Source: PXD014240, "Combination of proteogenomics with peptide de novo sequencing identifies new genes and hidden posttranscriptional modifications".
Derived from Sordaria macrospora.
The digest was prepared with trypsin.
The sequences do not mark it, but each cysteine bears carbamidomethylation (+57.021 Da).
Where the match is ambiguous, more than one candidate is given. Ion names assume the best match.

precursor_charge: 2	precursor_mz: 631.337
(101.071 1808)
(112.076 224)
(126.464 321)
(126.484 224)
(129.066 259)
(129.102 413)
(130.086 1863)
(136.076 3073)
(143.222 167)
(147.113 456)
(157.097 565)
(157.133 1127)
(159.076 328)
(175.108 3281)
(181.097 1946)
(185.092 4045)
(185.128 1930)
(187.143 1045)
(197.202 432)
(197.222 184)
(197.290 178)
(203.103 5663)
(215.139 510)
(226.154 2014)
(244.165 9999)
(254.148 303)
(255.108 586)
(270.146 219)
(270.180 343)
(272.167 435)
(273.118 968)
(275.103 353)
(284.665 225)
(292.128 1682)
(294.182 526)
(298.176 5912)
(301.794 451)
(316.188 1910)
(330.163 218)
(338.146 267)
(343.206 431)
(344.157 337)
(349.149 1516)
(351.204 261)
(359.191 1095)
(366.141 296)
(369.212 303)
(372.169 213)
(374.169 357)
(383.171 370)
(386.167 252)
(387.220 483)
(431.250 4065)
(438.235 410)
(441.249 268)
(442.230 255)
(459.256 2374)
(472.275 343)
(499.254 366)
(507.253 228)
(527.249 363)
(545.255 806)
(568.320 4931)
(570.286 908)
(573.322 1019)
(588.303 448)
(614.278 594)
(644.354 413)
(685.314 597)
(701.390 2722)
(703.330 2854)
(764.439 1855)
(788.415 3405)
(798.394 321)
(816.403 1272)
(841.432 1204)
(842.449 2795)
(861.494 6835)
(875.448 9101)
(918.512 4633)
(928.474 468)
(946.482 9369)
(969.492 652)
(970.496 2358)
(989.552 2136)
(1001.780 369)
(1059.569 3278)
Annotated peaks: internal-GA-CO at 101.071; internal-GA at 129.066; y1-H2O at 129.102; y1-NH3 at 130.086; y1 at 147.113; internal-IA-CO at 157.133; internal-AS at 159.076; a2 at 175.108; b2-H2O at 185.092; internal-IA at 185.128; internal-TI-CO at 187.143; b2 at 203.103; internal-TI at 215.139; y2-H2O at 226.154; y2 at 244.165; b3-H2O at 298.176; b3 at 316.188; y3 at 359.191; b4-H2O at 369.212; b4 at 387.220; y9^2+ at 438.235; y4 at 472.275; y5 at 573.322; y6 at 644.354; y7 at 701.390; y8 at 788.415; y9 at 875.448; y10-H2O at 928.474; y10 at 946.482; y11 at 1059.569
Sequences that fit: {"TTIASSGATLDPK": "confident, 99%"}
Calculated monoisotopic mass: 1260.6561 Da
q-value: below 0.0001
Species: Sordaria macrospora
Order not fixed by the main ion series: none